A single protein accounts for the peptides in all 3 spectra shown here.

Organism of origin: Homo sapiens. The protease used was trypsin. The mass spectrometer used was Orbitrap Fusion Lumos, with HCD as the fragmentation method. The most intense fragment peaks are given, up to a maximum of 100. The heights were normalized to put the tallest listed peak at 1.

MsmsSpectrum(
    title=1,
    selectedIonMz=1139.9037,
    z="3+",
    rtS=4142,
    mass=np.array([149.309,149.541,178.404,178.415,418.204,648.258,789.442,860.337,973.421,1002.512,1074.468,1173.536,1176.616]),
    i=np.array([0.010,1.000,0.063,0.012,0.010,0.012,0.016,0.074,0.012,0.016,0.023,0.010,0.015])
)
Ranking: {"(+304.21)-SSPNVNTTASGVEDLNIIQVTIPDDDNER": 0.90}
Annotated peaks: y(3) = 418.20; y(5) = 648.26; y(7) = 860.34; y(8) = 973.42; y(9) = 1074.47; y(10) = 1173.54; b(5) = 789.44; b(9) = 1176.62

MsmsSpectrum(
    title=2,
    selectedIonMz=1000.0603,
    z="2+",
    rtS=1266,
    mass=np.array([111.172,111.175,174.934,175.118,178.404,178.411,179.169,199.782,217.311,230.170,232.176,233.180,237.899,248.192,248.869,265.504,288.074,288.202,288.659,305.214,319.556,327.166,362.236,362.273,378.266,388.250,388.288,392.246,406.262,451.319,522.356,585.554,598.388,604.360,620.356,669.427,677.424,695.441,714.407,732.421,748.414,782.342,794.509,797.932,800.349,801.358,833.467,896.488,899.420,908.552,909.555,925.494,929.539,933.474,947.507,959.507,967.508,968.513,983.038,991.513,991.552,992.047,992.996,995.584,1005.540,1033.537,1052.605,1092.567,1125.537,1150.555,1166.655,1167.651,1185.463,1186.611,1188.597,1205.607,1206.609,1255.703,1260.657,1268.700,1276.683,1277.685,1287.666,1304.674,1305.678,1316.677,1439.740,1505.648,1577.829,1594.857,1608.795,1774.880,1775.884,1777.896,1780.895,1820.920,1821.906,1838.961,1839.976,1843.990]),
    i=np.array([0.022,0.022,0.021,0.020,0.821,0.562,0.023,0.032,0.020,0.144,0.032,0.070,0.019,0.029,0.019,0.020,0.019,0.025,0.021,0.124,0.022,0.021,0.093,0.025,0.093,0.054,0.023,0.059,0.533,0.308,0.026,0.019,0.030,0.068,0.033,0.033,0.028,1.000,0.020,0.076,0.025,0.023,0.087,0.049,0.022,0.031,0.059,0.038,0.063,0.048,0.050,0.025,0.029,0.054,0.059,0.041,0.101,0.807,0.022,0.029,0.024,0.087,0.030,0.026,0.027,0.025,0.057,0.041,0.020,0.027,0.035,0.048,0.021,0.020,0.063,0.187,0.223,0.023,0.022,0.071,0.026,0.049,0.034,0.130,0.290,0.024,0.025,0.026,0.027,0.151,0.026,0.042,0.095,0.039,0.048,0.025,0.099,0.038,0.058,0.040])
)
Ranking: {"(+304.21)-TPTQTNGSNVPFK(+304.21)": 0.99}
Annotated peaks: y(1) = 451.32; y(2) = 598.39; y(3) = 695.44; y(4) = 794.51; y(5) = 908.55; y(6) = 995.58; y(7) = 1052.61; y(8) = 1166.66; b(1) = 406.26; b(3) = 604.36; b(4) = 732.42; b(5) = 833.47; b(6) = 947.51; b(9) = 1205.61; b(10) = 1304.67; b(4)-H2O = 714.41; a(1) = 378.27; a(10) = 1276.68; precursor-NH3++ = 991.55; int(PTQ) = 327.17; tag ion = 305.21; y(5) isotope = 909.56; y(8) isotope = 1167.65; b(9) isotope = 1206.61

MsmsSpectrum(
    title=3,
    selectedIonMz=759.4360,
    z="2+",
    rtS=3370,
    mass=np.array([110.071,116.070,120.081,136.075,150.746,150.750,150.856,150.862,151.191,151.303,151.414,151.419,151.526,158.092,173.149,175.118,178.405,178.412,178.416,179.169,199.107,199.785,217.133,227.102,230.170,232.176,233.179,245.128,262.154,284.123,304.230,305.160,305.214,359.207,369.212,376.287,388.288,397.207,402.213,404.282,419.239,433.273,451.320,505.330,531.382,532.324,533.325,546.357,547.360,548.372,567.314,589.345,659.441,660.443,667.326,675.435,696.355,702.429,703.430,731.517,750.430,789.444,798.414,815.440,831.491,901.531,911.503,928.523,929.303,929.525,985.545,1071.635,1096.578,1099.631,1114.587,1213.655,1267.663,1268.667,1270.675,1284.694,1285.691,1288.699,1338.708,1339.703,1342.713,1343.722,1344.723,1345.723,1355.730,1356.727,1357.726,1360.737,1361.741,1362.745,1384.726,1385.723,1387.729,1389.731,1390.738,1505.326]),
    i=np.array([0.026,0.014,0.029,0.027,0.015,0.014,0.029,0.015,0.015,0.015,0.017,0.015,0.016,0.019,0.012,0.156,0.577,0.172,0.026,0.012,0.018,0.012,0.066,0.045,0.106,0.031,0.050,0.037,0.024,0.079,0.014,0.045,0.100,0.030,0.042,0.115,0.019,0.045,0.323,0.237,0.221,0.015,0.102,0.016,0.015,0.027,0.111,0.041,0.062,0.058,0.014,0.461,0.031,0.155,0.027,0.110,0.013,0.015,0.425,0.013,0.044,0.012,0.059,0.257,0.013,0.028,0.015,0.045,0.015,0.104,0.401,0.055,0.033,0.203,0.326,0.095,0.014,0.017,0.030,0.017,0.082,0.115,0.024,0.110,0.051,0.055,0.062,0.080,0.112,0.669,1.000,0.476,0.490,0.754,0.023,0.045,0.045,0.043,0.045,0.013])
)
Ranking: {"(+304.21)-VEGLPEGIPFR": 0.99}
Annotated peaks: y(1) = 175.12; y(3) = 419.24; y(4) = 532.32; y(5) = 589.35; y(7) = 815.44; y(8) = 928.52; y(9) = 985.55; y(10) = 1114.59; b(1) = 404.28; b(2) = 533.33; b(4) = 703.43; b(6) = 929.53; b(8) = 1099.63; y(1)-NH3 = 158.09; y(2)-NH3 = 305.16; y(3)-NH3 = 402.21; y(7)-NH3 = 798.41; y(10)-H2O = 1096.58; a(1) = 376.29; a(2) = 505.33; a(4) = 675.44; a(6) = 901.53; a(8) = 1071.64; precursor-H2O++ = 750.43; int(PEG) = 284.12; int(EGLP) = 397.21; imm(F) = 120.08; tag ion = 305.21

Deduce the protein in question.
General transcription factor II-I (GTF2I, P78347).

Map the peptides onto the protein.
VEGLPEGIPFR (399-409), TPTQTNGSNVPFK (703-715), SSPNVNTTASGVEDLNIIQVTIPDDDNER (830-858).

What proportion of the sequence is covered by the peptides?
Coverage by residue: 53 of 998 (5%).